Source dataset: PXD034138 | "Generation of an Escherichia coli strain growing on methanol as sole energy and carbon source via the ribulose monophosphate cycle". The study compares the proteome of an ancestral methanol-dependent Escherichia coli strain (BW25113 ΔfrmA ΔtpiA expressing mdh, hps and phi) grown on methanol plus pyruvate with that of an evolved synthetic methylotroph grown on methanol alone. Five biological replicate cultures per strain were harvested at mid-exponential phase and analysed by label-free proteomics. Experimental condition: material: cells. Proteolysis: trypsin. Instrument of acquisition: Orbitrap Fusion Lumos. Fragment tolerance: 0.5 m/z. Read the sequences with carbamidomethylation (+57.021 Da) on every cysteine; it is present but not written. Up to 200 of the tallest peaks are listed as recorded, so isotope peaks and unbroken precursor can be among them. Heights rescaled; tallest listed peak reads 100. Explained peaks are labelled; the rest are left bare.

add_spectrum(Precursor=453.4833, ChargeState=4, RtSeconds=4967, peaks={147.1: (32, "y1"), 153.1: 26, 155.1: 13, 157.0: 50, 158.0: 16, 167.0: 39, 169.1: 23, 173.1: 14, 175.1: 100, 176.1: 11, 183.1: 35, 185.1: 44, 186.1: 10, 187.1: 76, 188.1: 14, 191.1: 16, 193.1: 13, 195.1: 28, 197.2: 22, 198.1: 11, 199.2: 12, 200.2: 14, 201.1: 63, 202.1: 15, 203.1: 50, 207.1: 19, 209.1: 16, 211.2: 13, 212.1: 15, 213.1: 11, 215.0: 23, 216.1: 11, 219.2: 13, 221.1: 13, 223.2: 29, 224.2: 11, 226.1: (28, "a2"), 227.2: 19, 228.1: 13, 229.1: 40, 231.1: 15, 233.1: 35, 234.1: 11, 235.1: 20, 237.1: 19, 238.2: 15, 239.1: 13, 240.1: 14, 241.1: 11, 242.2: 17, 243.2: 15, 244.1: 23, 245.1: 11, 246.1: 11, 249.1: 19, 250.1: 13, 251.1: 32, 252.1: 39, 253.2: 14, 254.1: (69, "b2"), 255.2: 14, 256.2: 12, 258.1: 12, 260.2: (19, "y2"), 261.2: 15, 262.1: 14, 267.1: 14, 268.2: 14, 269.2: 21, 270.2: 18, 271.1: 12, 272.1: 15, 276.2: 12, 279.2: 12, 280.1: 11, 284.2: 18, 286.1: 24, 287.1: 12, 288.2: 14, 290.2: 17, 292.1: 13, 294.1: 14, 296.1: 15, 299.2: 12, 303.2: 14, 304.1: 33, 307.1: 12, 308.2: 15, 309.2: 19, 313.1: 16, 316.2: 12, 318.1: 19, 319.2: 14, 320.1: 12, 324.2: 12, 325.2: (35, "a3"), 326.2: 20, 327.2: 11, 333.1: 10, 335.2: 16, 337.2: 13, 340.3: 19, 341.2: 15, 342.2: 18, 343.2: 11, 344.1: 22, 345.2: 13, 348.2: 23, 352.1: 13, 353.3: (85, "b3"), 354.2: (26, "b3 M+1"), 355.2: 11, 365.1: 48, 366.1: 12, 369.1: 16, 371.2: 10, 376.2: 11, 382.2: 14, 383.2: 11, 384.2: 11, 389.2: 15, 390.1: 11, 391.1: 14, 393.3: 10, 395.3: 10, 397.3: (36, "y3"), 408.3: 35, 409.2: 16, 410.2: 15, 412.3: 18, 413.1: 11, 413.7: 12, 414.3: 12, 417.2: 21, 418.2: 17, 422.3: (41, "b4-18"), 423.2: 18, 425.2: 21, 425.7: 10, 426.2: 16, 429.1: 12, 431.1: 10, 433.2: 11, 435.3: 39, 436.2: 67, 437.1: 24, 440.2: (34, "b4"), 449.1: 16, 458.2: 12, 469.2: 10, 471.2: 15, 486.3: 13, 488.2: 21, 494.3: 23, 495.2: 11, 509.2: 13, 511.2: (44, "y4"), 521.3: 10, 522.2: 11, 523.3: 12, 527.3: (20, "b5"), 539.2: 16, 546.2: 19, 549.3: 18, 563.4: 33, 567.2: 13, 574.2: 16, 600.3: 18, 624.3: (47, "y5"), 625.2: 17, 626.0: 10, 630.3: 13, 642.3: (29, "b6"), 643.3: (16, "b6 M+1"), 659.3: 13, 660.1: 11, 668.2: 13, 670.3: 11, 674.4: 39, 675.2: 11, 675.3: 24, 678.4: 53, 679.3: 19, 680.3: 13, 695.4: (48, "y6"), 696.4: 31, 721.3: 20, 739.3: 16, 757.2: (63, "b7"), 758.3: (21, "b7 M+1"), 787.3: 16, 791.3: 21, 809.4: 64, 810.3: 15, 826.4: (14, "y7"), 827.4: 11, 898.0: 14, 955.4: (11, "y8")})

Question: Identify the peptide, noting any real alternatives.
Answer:
#1 RPVSSDDVEMAINHIK (99%)

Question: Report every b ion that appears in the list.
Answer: b2, b3, b4, b5, b6 and b7.